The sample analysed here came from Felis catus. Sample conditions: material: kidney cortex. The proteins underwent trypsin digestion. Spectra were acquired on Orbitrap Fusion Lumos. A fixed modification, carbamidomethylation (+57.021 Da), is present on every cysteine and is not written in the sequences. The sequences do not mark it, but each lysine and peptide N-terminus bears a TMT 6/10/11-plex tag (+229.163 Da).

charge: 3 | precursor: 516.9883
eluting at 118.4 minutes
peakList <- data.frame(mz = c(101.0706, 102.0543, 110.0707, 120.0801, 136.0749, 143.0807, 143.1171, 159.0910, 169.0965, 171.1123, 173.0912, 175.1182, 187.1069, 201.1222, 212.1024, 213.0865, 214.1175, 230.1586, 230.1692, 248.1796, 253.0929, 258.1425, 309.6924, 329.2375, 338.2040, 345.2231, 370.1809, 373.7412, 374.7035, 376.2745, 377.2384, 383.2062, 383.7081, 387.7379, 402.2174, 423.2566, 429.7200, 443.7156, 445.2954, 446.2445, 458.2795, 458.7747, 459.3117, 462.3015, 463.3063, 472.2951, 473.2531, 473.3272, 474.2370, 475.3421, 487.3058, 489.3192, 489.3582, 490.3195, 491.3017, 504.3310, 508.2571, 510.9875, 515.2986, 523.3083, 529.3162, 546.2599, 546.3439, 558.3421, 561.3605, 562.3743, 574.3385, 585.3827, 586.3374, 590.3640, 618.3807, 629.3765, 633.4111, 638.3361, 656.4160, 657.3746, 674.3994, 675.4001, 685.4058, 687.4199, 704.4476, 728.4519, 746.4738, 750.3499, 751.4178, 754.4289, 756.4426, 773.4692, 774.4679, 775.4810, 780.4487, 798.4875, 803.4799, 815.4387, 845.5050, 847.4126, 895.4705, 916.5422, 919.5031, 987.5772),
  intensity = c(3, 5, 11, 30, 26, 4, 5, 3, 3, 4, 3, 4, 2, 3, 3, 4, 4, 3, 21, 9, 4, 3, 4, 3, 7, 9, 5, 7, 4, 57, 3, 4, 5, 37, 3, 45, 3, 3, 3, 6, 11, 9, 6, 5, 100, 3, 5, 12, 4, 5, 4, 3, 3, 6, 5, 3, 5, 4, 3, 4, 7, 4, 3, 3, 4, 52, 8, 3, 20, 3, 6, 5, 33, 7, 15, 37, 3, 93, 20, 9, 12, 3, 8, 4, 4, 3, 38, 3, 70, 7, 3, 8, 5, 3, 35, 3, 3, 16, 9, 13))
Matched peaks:
376.2745: y1
463.3063: y2
562.3743: y3
633.4111: y4
704.4476: y5
775.4810: y6
377.2384: b1
490.3195: b2
561.3605: b3
618.3807: b4
675.4001: b5
774.4679: b6
845.5050: b7
916.5422: b8
987.5772: b9
445.2954: y2-H2O
687.4199: y5-NH3
746.4738: a6
510.9875: prec-H2O+++
143.0807: int AA
143.1171: int VA-CO
169.0965: int VS-H2O
171.1123: int VA
187.1069: int VS
214.1175: int GGV
258.1425: int AVS
120.0801: immonium F
230.1692: cleaved tag
Plausible peptides:
1. FLAGGVAAAVSK 99%
Mods: only the fixed ones; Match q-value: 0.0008; Protein match: ADP/ATP translocase (SLC25A4, A0ABI7X1I6); Position in protein: 12-23; Termini: one end was not made by the enzyme; Order taken from the database: none